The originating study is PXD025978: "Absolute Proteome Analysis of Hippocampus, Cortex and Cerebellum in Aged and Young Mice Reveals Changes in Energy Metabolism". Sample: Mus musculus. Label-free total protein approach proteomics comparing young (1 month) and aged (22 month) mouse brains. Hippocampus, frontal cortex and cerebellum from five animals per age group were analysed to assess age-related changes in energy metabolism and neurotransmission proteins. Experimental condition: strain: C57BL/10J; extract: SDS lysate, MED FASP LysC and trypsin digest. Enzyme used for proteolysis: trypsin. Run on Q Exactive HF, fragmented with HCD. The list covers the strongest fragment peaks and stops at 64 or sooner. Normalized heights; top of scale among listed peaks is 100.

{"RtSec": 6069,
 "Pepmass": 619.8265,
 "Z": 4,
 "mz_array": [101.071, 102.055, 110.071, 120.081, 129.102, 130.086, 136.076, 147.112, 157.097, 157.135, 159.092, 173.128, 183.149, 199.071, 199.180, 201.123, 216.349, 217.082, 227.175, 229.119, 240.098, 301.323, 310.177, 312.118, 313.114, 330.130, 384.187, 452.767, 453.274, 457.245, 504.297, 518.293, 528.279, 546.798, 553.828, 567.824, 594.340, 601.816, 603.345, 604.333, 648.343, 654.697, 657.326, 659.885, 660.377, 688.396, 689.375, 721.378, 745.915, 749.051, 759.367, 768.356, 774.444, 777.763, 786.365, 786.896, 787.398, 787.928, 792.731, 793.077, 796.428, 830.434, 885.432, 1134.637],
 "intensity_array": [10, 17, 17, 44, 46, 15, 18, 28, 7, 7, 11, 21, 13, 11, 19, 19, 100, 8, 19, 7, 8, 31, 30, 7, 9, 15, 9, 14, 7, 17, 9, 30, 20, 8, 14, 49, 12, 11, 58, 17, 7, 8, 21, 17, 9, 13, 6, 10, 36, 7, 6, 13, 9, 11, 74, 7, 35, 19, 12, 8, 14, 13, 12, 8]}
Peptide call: ILVLRN[+0.9840]HGMVALGDTVEEAFYK - highly likely
Elemental formula: C112H178N28O33S
Calculated mass: 2475.2832 Da
Error: -2.5 ppm
Explained intensity: 66%
Bond coverage: 15 of 21
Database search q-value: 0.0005
Organism: Mus musculus
Precursor neutral mass: 2475.277 Da
Peak assignments: 147.112 = y1, 310.177 = y2, 457.245 = y3, 528.279 = y4, 657.326 = y5, 786.365 = y6, 885.432 = y7, 721.378 = y13 2+, 786.896 = y14 2+, 227.175 = b2, 452.767 = b8 2+, 518.293 = b9 2+, 1134.637 = b10, 567.824 = b10 2+, 603.345 = b11 2+, 659.885 = b12 2+, 688.396 = b13 2+, 745.915 = b14 2+, 796.428 = b15 2+, 129.102 = y1-H2O, 130.086 = y1-NH3, 768.356 = y6-H2O, 594.340 = b11-H2O 2+, 787.928 = b15-NH3 2+, 199.180 = a2, 173.128 = internal TV-CO, 199.071 = internal DT-H2O, 201.123 = internal TV, 217.082 = internal DT, 229.119 = internal VE, 312.118 = internal EEA-H2O, 330.130 = internal EEA, 102.055 = Imm-E, 110.071 = Imm-H, 120.081 = Imm-F, 136.076 = Imm-Y